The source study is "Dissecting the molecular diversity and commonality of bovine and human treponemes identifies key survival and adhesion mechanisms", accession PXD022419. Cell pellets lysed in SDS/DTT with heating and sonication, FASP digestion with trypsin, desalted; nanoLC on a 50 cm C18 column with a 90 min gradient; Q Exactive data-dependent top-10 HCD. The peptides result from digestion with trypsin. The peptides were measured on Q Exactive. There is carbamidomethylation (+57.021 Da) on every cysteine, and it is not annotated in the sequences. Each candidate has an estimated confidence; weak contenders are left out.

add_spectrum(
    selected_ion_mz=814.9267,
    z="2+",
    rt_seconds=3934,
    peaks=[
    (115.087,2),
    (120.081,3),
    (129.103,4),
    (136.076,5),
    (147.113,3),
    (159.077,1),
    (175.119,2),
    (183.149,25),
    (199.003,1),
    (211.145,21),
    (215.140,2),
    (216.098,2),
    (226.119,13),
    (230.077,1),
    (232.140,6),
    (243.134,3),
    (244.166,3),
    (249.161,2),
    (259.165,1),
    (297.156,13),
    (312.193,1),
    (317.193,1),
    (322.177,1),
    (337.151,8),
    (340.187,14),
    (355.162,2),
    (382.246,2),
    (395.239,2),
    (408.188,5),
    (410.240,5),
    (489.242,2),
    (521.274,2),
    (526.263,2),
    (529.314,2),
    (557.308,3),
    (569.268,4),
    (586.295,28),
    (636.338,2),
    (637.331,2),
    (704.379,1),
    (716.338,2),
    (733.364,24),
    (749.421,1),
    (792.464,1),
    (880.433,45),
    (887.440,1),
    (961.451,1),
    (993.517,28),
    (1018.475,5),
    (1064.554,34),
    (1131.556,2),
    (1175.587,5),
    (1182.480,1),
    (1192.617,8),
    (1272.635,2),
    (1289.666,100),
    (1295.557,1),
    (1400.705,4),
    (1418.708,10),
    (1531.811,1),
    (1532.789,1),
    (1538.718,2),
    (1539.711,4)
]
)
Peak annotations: 1289.666 = y12, 880.433 = y8, 1064.554 = y10, 993.517 = y9, 586.295 = y6, 183.149 = a2, 733.364 = y7, 211.145 = b2, 340.187 = b3, 297.156 = int(PQA), 226.119 = int(PQ), 1418.708 = y13, 337.151 = int(EPQ-H2O), 1192.617 = y11, 232.140 = y2, 1175.587 = y11-NH3, 410.240 = int(PQAL), 569.268 = y6-NH3, 1400.705 = y13-H2O, 120.081 = imm F, 243.134 = int(LE), 557.308 = int(PQALF), 1272.635 = y12-NH3, 215.140 = int(LE-CO), 636.338 = b6, 489.242 = y5, 716.338 = y7-NH3, 355.162 = int(EPQ), 175.119 = y1, 312.193 = a3, 322.177 = b3-H2O, 749.421 = b7, 704.379 = int(PQALFF)
Peptide call: PLEPQALFFPAGEGR [99%]
Precursor error: +1.8 ppm
Intensity explained: 87%
Order not shown by the fragments: P1-L2, A11-E13